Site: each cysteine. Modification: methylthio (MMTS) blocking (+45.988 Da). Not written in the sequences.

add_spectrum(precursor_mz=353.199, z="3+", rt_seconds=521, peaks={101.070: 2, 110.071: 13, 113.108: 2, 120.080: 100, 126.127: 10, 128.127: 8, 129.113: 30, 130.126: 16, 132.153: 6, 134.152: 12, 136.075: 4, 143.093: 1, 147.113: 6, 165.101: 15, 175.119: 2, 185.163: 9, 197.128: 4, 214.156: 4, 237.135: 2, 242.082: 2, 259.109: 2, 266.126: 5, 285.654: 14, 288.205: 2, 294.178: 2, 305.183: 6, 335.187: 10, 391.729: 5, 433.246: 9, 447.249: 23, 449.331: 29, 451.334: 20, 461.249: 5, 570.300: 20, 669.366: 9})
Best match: FQLVHQGTK
Match probability: 0.99
Modified residues: none
Calculated mass: 1056.5716 Da
Bonds covered: 6 of 8
Protein match: Glucose-6-phosphate isomerase (PGI1, P12709)
Marked peaks: 101.070 [immonium Q]; 110.071 [immonium H]; 120.080 [immonium F]; 147.113 [y1]; 237.135 [int. VH]; 259.109 [b2-NH3]; 266.126 [int. HQ]; 285.654 [y5++]; 305.183 [y3]; 335.187 [y6++]; 391.729 [y7++]; 433.246 [y4]; 447.249 [y8-NH3++]; 570.300 [y5]; 669.366 [y6]

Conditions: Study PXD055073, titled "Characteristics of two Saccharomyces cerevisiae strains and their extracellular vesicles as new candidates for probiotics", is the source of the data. The origin of the sample is Saccharomyces cerevisiae. The sample: material: extracellular vesicles. The peptides come from proteins digested with trypsin. Note that the instrument was Q Exactive.